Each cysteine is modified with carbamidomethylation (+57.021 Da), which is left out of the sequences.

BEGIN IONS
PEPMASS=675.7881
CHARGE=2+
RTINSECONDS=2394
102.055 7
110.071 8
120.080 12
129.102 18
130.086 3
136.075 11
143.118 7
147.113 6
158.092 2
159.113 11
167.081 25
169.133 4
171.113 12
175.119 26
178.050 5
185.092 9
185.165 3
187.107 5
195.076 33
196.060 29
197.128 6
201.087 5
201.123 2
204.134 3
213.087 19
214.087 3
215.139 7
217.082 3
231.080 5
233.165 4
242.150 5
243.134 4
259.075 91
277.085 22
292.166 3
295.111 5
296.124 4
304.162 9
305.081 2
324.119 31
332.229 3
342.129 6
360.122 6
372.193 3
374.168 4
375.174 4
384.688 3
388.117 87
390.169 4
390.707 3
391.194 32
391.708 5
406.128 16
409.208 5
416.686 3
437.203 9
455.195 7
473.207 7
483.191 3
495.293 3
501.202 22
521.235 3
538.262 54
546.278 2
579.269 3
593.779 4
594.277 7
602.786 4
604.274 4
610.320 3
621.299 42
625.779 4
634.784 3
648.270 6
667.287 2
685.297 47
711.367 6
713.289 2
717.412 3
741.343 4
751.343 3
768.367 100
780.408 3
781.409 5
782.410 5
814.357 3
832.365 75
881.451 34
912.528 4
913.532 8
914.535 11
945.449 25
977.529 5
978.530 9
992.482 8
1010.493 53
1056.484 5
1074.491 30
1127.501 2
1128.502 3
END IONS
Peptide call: EM(ox)ELFM(ox)FSER (0.99)
Chemical formula: C58H87N13O20S2 | Precursor error: -1.1 ppm | Share of listed intensity explained: 66% | Bonds covered: 8 of 9 | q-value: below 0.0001 | Source protein: Threonine--tRNA ligase (thrS, A0A0S3UHV0) | Species: Prevotella intermedia | Observed mass: 1349.562 Da
Peak assignments: 175.12 = y1, 304.16 = y2, 391.19 = y3, 538.26 = y4, 685.30 = y5, 832.37 = y6, 416.69 = y6++, 945.45 = y7, 1074.49 = y8, 277.09 = b2, 406.13 = b3, 158.09 = y1-NH3, 374.17 = y3-NH3, 521.24 = y4-NH3, 621.30 = y5-CH4SO, 768.37 = y6-CH4SO, 814.36 = y6-H2O, 384.69 = y6-CH4SO++, 881.45 = y7-CH4SO, 1010.49 = y8-CH4SO, 1056.48 = y8-H2O, 213.09 = b2-CH4SO, 259.08 = b2-H2O, 342.13 = b3-CH4SO, 388.12 = b3-H2O, 501.20 = b4-H2O, 648.27 = b5-H2O, 102.06 = a1, 215.14 = internal EL-CO, 217.08 = internal SE, 243.13 = internal EL, 295.11 = internal FM(ox), 390.17 = internal M(ox)EL, 120.08 = immonium F

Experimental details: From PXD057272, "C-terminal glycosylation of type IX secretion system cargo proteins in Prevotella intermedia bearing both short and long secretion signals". The sample derives from Prevotella intermedia ATCC 25611 = DSM 20706. Experimental condition: strain: ATCC 25611; medium: brain-heart infusion and tryptic soy broth with hemin, vitamin K and cysteine; time: 24 h growth. The digesting enzyme was trypsin. Instrument for these spectra: Orbitrap Fusion Lumos.